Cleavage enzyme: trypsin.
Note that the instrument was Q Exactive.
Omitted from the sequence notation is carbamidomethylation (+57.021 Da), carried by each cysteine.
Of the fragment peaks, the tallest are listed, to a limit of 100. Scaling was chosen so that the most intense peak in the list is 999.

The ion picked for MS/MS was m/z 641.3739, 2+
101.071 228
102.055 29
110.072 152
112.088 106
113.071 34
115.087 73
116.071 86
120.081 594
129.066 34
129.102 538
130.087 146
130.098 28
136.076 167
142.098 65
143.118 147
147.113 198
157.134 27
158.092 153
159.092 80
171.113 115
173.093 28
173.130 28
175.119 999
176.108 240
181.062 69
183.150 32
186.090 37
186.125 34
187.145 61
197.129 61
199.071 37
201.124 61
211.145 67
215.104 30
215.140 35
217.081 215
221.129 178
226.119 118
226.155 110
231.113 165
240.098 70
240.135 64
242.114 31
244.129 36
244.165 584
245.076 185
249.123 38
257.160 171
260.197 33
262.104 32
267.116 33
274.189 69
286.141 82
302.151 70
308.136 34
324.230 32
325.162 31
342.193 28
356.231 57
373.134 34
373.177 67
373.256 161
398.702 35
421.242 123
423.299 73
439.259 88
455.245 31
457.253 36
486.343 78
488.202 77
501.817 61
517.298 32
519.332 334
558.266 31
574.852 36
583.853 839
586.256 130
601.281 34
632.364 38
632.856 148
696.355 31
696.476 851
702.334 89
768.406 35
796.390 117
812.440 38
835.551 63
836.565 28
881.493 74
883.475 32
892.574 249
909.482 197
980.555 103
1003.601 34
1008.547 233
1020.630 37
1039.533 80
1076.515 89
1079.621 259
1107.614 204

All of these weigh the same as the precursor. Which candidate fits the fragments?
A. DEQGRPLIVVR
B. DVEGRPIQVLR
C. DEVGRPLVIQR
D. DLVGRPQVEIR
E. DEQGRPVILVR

A, peptide DEQGRPLIVVR.

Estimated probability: 0.90
Labelled peaks:
* 175.119 = y1+
* 696.476 = y6+
* 583.853 = y10++
* 519.332 = y9++
* 1079.621 = a10+
* 892.574 = y8-NH3+
* 1008.547 = b9+
* 101.071 = Imm-Q
* 217.081 = a2+
* 1107.614 = b10+
* 909.482 = b8+
* 245.076 = b2+
* 257.160 = y2-NH3+
* 373.256 = y3+
* 158.092 = y1-NH3+
* 632.856 = precursor-NH3++
* 586.256 = b5+
* 796.390 = b7+
* 112.088 = Imm-R-NH3
* 980.555 = a9+
* 486.343 = y4+
* 423.299 = int(PLIV)
* 274.189 = y2+
* 211.145 = int(PL)
* 835.551 = y7-NH3+
* 356.231 = y3-NH3+
* 632.364 = precursor-H2O++
* 1020.630 = y9-NH3+
* 574.852 = y10-H2O++
* 398.702 = b7++
* 373.134 = b3+
* 183.150 = int(PL-CO)
* 324.230 = int(PLI)
* 455.245 = b8++
* 558.266 = a5+
* 102.055 = Imm-E